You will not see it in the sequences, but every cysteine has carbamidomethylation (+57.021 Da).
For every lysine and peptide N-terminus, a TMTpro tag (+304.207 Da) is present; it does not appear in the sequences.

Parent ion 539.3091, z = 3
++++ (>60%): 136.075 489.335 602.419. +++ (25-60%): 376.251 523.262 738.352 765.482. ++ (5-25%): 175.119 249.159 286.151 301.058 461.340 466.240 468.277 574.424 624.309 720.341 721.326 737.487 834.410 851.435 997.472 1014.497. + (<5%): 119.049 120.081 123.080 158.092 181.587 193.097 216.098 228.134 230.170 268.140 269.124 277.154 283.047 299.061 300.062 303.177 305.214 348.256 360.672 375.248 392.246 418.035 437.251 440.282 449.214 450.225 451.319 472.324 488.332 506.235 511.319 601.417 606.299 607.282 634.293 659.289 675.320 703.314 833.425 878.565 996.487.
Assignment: AILYLNTGYQR [very strong]
Calculated mass: 1614.9054 Da; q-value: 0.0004; Protein's organism: Bos taurus; Order not shown by the fragments: none
Interpreted peaks: Y immonium (136.075), y1-NH3 (158.092), y1 (175.119), NT internal (216.098), LN internal (228.134), LY-CO internal (249.159), LY internal (277.154), y2-NH3 (286.151), y2 (303.177), whole tag (305.214), a1 (348.256), y6-H2O^2 (360.672), b1 (376.251), y3-NH3 (449.214), a2 (461.340), y3 (466.240), b2 (489.335), y4-NH3 (506.235), y4 (523.262), a3 (574.424), b3 (602.419), y5-H2O (606.299), y5-NH3 (607.282), y5 (624.309), y6-H2O (720.341), y6-NH3 (721.326), a4 (737.487), y6 (738.352), b4 (765.482), y7-H2O (833.425), y7-NH3 (834.410), y7 (851.435), b5 (878.565), y8-H2O (996.487), y8-NH3 (997.472), y8 (1014.497)

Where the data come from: The analysed material came from Mus musculus. Experimental condition: material: chondrocytes; extract: phosphopeptide enriched (Fe-NTA); fraction: 07. enzyme=trypsin. The mass spectrometer used for acquisition was Orbitrap Fusion Lumos.